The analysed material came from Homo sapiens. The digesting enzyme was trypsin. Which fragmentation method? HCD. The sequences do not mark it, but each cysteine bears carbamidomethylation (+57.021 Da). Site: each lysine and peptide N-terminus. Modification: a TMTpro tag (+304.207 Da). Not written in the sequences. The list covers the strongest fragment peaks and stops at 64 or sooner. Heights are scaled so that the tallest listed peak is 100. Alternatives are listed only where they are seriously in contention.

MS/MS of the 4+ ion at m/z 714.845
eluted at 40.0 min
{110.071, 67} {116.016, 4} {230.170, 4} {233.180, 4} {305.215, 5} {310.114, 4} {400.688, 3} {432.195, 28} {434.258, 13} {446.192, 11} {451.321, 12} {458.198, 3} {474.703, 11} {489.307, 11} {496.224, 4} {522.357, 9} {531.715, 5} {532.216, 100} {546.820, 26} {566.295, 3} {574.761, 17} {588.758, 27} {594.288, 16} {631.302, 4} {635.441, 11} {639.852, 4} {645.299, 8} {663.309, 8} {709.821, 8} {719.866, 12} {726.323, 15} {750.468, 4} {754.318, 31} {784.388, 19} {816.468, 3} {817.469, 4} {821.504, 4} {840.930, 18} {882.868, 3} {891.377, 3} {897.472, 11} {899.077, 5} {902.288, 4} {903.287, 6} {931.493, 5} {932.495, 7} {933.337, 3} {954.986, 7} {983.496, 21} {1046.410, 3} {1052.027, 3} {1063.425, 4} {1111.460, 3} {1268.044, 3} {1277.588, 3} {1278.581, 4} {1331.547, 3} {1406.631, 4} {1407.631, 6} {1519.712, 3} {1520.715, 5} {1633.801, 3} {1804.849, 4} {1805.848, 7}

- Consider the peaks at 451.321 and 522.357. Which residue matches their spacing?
  Gap of 71.036 observed, consistent with residue mass 71.037 for alanine (A).

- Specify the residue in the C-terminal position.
  Lysine, written K.

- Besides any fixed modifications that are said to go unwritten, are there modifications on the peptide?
  The answer is no.

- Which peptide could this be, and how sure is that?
  ECCHGDLLECADDRADLAK
Probability: 99%

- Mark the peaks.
  451.321 [y1 +K]; 522.357 [y2 +A]; 635.441 [y3 +L]; 750.468 [y4 +D]; 821.504 [y5 +A]; 489.307 [y6++ +R]; 546.820 [y7++ +D]; 639.852 [y9++ +AD]; 719.866 [y10++ +C]; 784.388 [y11++ +E]; 840.930 [y12++ +L]; 897.472 [y13++ +L]; 954.986 [y14++ +D]; 983.496 [y15++ +G]; 1052.027 [y16++ +H]; 434.258 [b1 +E]; 594.288 [b2 +C]; 754.318 [b3 +C]; 891.377 [b4 +H]; 446.192 [b4++]; 474.703 [b5++ +G]; 1063.425 [b6 +D]; 532.216 [b6++]; 588.758 [b7++ +L]; 645.299 [b8++ +L]; 709.821 [b9++ +E]; 882.868 [b12++ +CAD]; 1111.460 [b16++]; 566.295 [a2]; 726.323 [a3]; 310.114 [int. HGD]; 458.198 [int. ADDR]; 110.071 [Imm-H]; 305.215 [whole tag]

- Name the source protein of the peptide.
  Albumin (ALB, P02768), residues 268 to 286; it is shared, with other genes numbering 1.